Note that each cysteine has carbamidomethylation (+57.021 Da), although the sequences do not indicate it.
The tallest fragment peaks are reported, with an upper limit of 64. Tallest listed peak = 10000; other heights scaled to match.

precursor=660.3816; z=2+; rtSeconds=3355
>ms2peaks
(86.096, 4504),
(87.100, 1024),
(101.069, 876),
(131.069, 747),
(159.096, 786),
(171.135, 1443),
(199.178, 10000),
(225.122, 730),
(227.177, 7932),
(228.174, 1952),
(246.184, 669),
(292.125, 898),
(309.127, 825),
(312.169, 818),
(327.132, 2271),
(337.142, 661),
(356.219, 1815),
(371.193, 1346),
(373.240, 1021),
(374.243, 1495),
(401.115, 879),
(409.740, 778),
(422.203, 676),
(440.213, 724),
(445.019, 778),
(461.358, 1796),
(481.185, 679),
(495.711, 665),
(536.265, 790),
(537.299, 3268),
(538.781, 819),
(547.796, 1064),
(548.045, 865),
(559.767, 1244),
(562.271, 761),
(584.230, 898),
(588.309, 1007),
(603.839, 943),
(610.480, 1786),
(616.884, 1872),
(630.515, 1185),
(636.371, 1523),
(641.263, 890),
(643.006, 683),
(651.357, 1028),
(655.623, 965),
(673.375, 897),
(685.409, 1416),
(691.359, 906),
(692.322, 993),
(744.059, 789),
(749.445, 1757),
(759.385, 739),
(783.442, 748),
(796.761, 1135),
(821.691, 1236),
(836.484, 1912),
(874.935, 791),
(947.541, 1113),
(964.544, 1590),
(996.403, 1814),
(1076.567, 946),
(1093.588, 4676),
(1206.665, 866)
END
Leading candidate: ILEQSLVYAGVK
Match confidence: very high
Elemental formula: C61H102N14O18 | Mass error: -0.8 ppm | Share of listed intensity explained: 51% | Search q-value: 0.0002 | From protein: La-like protein (L484_007270, W9RMR2) | Location: 174-185 | Observed mass: 1318.749 Da
Explained peaks: 199.178: a2, 227.177: b2, 1093.588: y10, 86.096: imm. L/I, 537.299: y5, 836.484: y8, 356.219: b3, 749.445: y7, 964.544: y9, 636.371: y6, 374.243: y4, 371.193: int. LEQ, 87.100: imm. L/I isotope, 1076.567: y10-NH3, 603.839: y11 2+, 101.069: imm. Q, 1206.665: y11, 538.781: y10-NH3 2+, 409.740: y8-H2O 2+, 246.184: y2

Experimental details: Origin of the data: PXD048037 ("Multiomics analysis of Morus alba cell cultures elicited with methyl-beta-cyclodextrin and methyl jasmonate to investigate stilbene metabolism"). In terms of species, the sample is from Morus alba. Experimental condition: material: suspension culture cells; extract: total protein, phenol extraction, tryptic digest; time: 72 h. The sample was digested using trypsin. Which instrument and fragmentation? 6550 iFunnel Q-TOF LC/MS and CID.